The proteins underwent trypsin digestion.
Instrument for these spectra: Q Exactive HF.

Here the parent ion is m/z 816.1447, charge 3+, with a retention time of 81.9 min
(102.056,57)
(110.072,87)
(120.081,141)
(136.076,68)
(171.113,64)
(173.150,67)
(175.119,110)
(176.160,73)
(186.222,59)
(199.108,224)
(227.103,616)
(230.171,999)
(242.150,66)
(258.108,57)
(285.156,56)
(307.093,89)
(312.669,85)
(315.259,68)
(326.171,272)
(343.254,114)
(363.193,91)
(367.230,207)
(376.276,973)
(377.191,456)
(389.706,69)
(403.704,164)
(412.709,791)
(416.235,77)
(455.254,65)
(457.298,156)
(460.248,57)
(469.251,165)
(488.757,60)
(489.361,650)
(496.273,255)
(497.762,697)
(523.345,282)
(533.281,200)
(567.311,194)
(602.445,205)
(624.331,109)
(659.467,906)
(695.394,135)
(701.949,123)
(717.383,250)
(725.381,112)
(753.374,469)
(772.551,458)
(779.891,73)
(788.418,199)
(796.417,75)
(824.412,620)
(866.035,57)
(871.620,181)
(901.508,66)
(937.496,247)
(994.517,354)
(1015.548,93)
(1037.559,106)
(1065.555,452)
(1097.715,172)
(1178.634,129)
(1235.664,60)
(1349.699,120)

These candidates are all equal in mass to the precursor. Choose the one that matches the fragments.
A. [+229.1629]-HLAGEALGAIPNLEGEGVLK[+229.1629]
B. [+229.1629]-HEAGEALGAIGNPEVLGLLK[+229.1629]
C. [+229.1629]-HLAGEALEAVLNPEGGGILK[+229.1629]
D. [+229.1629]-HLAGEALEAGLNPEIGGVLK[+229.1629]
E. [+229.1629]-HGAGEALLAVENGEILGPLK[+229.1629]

Choose B, [+229.1629]-HEAGEALGAIGNPEVLGLLK[+229.1629]. How many b and y ions match? 3 for A, 25 for B, 5 for C, 4 for D and 3 for E.

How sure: 0.99
Matched peaks: 230.171 (cleaved tag), 376.276 (y(1)), 659.467 (y(4)), 412.709 (b(6)(2+)), 497.762 (b(8)(2+)), 489.361 (y(2)), 824.412 (b(6)), 227.103 (PE internal), 753.374 (b(5)), 772.551 (y(5)), 377.191 (b(5)(2+)), 1065.555 (b(9)), 994.517 (b(8)), 326.171 (PEV internal), 496.273 (b(2)), 937.496 (b(7)), 199.108 (PE-CO internal), 367.230 (b(1)), 602.445 (y(3)), 533.281 (b(9)(2+)), 567.311 (b(3)), 871.620 (y(6)), 1097.715 (y(8)), 469.251 (b(7)(2+)), 403.704 (b(6)-H2O(2+)), 1178.634 (b(10)), 1349.699 (b(12)), 725.381 (a(5)), 624.331 (b(4)), 1037.559 (a(9)), 110.072 (Imm-H), 312.669 (b(4)(2+)), 796.417 (a(6)), 779.891 (b(14)-NH3(2+)), 242.150 (ALG internal), 171.113 (LG internal), 1235.664 (b(11)), 488.757 (b(8)-H2O(2+)), 258.108 (EAG internal), 460.248 (b(7)-H2O(2+)), 102.056 (Imm-E), 285.156 (IGN internal)